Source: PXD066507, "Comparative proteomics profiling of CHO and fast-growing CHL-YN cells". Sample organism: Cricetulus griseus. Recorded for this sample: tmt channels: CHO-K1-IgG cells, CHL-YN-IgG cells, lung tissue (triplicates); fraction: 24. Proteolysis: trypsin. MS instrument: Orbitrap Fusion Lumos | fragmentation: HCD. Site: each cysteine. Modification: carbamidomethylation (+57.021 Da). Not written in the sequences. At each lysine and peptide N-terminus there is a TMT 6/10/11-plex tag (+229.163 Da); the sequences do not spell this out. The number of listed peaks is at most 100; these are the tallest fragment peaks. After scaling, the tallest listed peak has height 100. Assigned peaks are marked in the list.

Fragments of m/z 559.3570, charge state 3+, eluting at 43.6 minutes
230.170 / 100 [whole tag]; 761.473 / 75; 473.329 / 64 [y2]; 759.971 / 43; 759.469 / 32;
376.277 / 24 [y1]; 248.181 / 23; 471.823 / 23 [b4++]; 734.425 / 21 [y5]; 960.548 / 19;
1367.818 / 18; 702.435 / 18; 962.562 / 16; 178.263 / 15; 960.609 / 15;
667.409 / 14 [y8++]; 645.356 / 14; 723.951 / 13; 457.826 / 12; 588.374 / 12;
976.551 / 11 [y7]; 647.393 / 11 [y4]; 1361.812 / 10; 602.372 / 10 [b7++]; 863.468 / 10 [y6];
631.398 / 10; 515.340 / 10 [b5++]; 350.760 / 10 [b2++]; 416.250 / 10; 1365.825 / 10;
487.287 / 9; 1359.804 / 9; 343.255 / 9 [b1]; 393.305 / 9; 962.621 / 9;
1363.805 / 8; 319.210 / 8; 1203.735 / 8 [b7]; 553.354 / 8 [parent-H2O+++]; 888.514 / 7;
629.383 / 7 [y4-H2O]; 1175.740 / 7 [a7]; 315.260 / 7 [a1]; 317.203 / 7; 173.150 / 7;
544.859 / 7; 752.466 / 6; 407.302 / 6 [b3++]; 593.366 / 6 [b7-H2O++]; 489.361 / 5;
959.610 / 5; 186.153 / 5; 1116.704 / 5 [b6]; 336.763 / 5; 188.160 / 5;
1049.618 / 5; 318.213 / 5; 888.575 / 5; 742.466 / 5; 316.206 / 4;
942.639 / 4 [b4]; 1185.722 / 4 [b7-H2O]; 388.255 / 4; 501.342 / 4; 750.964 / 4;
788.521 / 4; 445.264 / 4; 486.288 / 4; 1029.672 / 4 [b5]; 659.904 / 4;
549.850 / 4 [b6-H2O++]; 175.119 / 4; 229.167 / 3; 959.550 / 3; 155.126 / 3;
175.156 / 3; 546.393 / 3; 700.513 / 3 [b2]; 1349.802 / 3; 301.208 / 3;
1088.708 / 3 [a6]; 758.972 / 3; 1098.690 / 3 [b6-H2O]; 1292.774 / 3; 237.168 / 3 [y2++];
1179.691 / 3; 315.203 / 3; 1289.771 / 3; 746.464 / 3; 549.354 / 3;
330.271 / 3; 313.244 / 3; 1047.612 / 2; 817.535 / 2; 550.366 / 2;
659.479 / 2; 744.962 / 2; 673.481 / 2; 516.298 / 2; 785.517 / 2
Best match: LKLESSSPK, probability 99%
Formula: C67[13C]12H137N14[15N]3O21
Theoretical neutral mass: 1675.0489 Da
Mass error: +0.2 ppm
Bonds covered: 8 of 8
Observed mass: 1675.049 Da